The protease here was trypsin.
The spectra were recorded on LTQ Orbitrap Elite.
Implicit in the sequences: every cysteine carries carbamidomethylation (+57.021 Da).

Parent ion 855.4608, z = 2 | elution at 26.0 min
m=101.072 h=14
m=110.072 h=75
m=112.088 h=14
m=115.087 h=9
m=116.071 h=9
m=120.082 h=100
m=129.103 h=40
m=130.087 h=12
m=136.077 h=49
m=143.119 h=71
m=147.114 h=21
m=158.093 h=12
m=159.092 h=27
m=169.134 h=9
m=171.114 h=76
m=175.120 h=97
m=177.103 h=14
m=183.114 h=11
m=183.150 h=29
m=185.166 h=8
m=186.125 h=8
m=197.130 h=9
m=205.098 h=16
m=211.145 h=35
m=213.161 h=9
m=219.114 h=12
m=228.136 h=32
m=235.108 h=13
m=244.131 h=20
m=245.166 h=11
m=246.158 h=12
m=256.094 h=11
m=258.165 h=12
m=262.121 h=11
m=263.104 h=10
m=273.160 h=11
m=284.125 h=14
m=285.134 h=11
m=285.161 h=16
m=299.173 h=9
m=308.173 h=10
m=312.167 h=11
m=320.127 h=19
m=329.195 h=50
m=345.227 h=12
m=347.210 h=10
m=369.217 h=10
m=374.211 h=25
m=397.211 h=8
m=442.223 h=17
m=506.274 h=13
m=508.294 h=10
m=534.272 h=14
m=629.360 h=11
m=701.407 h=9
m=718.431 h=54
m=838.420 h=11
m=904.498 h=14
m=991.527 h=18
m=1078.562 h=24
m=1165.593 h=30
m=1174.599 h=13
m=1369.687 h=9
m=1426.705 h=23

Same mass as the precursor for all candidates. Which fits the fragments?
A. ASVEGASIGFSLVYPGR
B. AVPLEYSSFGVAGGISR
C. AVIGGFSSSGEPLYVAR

C, which is AVIGGFSSSGEPLYVAR.

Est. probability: 99%
Fragment annotation:
- 175.120: y1
- 246.158: y2
- 345.227: y3
- 508.294: y4
- 718.431: y6
- 904.498: y8
- 991.527: y9
- 1078.562: y10
- 1165.593: y11
- 1369.687: y13
- 1426.705: y14
- 171.114: b2
- 158.093: y1-NH3
- 701.407: y6-NH3
- 143.119: a2
- 177.103: GF-CO internal
- 183.150: PL-CO internal
- 185.166: VI-CO internal
- 205.098: GF internal
- 211.145: PL internal
- 213.161: VI internal
- 228.136: IGG internal
- 235.108: FS internal
- 262.121: GGF internal
- 284.125: GEP internal
- 374.211: PLY internal
- 397.211: GEPL internal
- 112.088: imm R-NH3
- 120.082: imm F
- 136.077: imm Y